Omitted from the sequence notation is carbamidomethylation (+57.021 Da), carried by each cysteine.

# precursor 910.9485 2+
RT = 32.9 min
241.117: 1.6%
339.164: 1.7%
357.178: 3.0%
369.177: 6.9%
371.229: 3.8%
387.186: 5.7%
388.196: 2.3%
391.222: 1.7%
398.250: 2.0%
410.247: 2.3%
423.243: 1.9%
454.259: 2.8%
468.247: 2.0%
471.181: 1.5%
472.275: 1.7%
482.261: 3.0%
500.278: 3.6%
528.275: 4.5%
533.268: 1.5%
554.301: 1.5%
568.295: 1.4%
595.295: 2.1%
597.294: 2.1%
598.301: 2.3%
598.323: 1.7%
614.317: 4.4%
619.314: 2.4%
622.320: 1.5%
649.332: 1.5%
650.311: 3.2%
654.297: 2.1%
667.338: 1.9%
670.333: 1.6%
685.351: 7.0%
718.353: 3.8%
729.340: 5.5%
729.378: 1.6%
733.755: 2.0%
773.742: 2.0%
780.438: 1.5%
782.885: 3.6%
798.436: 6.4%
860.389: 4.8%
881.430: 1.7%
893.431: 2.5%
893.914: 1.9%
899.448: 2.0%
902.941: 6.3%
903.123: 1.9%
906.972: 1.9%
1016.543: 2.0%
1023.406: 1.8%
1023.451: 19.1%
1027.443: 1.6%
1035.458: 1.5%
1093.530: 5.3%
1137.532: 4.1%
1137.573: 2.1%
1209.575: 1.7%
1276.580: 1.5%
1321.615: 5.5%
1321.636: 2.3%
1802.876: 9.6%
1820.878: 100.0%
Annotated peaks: 598.301 is y6; 729.340 is y7; 860.389 is y8; 1023.451 is y9; 1321.615 is y12; 387.186 is b3; 500.278 is b4; 614.317 is b5; 685.351 is b6; 798.436 is b7; 595.295 is y11-H2O++; 241.117 is b2-NH3; 369.177 is b3-H2O; 482.261 is b4-H2O; 597.294 is b5-NH3; 667.338 is b6-H2O; 780.438 is b7-H2O; 472.275 is a4; 1820.878 is p; 339.164 is int(EIN-H2O); 357.178 is int(EIN); 371.229 is int(KEI); 471.181 is int(MMAH)
Leading candidate: EKEINAIYMMAHSGAR, 0.99
Modified residues: none; Calculated monoisotopic mass: 1819.8709 Da; Explained intensity: 66%; Bond coverage: 8 of 15; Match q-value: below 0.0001; Observed mass: 1819.882 Da; Residues the ladder does not order: E1-E3, A11-R16

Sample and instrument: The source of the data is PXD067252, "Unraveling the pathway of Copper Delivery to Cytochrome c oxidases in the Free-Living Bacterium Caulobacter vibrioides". The sample originates from Caulobacter vibrioides NA1000. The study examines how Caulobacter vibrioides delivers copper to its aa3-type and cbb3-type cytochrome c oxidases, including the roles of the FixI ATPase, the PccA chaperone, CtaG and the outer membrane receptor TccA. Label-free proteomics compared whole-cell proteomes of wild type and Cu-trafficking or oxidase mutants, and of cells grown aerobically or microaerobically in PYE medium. Recorded for this sample: strain: NA1000; material: whole cells. The sample was digested using trypsin. Acquired on timsTOF Pro.